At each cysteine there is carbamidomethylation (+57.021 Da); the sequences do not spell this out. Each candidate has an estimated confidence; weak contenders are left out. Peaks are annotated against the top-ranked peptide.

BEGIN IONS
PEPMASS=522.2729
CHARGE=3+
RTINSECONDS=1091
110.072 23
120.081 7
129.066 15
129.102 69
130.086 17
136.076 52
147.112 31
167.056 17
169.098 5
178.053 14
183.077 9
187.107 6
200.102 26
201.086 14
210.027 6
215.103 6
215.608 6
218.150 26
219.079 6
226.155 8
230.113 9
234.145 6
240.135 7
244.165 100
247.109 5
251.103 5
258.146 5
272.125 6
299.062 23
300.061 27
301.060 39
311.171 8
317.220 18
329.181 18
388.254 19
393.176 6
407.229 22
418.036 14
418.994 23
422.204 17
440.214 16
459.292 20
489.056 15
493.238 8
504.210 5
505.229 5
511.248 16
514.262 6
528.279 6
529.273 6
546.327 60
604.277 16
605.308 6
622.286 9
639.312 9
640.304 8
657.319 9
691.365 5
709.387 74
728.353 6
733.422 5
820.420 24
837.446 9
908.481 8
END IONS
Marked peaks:
| m/z | ion |
|---|---|
| 147.11 | y1 +K |
| 218.15 | y2 +A |
| 317.22 | y3 +V |
| 388.25 | y4 +A |
| 459.29 | y5 +A |
| 546.33 | y6 +S |
| 709.39 | y7 +Y |
| 837.45 | y8 +Q |
| 908.48 | y9 +A |
| 258.15 | b2 +EK |
| 329.18 | b3 +A |
| 657.32 | b6 +EAQ |
| 728.35 | b7 +A |
| 129.10 | y1-18 |
| 130.09 | y1-17 |
| 820.42 | y8-17 |
| 240.14 | b2-18 |
| 311.17 | b3-18 |
| 440.21 | b4-18 |
| 511.25 | b5-18 |
| 639.31 | b6-18 |
| 183.08 | int AE-18 |
| 200.10 | int AQ |
| 201.09 | int AE |
| 230.11 | int SAA |
| 251.10 | int YS |
| 272.13 | int AEA |
| 393.18 | int YSAA |
| 136.08 | Imm-Y |
Top candidate: EKAEAQAQYSAAVAK (very strong)
Monoisotopic mass: 1563.7893 Da
Mass error: +4.8 ppm
Intensity explained: 55%
Bond coverage: 11 of 14
From protein: Inter-alpha-trypsin inhibitor heavy chain H4 (ITIH4, Q14624)
Position in protein: 97-111
Species: Homo sapiens
Measured neutral mass: 1563.797 Da
Order not shown by the fragments: E1-K2, E4-Q6

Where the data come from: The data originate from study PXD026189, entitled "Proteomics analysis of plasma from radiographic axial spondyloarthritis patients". Material from Homo sapiens was analysed. Experimental condition: material: depleted plasma; treatment: adalimumab; clinical group: axial spondyloarthritis, non-responder. Protease used: trypsin. Spectra from Q Exactive HF.